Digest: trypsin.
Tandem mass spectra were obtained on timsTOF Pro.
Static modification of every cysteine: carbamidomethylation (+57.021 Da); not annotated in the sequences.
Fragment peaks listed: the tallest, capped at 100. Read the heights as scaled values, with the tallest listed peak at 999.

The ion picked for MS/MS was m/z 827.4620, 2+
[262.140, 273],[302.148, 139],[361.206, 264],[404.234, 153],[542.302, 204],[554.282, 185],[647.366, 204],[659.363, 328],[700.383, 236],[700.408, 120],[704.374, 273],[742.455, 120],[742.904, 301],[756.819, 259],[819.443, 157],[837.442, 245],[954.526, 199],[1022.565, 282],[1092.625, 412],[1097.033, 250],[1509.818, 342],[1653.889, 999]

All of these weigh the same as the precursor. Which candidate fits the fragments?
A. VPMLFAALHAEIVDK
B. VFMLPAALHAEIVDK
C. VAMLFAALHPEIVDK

Answer C: VAMLFAALHPEIVDK. Counting the matched b and y ions gives 4 for A, 5 for B and 9 for C.

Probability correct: 90%
Marked peaks:
* 262.140 = y2+
* 361.206 = y3+
* 700.383 = y6+
* 837.442 = y7+
* 1092.625 = y10+
* 302.148 = b3+
* 704.374 = b7+
* 954.526 = b9+
* 647.366 = b12++
* 819.443 = y7-H2O+
* 1653.889 = precursor+
* 554.282 = internal-PEIVD